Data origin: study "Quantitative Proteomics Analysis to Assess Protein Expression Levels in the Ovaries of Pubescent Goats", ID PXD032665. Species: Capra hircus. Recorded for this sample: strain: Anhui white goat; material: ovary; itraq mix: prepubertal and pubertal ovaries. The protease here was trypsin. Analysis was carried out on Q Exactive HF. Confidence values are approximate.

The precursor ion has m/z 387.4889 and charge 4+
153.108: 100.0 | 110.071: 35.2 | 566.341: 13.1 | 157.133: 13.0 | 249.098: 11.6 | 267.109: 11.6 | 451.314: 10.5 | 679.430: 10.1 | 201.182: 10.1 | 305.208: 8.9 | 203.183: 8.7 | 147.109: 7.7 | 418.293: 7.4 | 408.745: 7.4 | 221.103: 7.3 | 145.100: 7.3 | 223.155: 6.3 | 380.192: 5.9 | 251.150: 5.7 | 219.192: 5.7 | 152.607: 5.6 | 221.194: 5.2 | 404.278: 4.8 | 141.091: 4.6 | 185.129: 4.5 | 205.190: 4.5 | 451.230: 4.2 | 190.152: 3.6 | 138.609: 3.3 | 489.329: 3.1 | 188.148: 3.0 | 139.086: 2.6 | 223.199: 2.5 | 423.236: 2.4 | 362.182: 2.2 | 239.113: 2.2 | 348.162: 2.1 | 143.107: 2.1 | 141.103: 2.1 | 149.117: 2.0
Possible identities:
- (itraq8)-IAIEHLDK(itraq8) (99%)
Modified residues: an iTRAQ 8-plex tag on the N-terminus and an iTRAQ 8-plex tag on K8
Elemental formula: C56[13C]14H119N17[15N]2O19
Calculated mass: 1545.9340 Da
Matched intensity: 30%
Bond coverage: 6 of 7
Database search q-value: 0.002
Source protein: T-complex protein 1 subunit epsilon (CCT5, A0A452F3U3)
Location: 143-150
Protein's organism: Capra hircus
Precursor neutral mass: 1545.926 Da
Residues the ladder does not order: I3-E4
Marked peaks: 110.07 [Imm-H], 305.21 [intact tag], 362.18 [int(IEH-H2O)], 380.19 [int(IEH)], 408.75 [y4 2+], 418.29 [b1], 451.23 [int(AIEH)], 451.31 [y1], 489.33 [b2], 566.34 [y2], 679.43 [y3]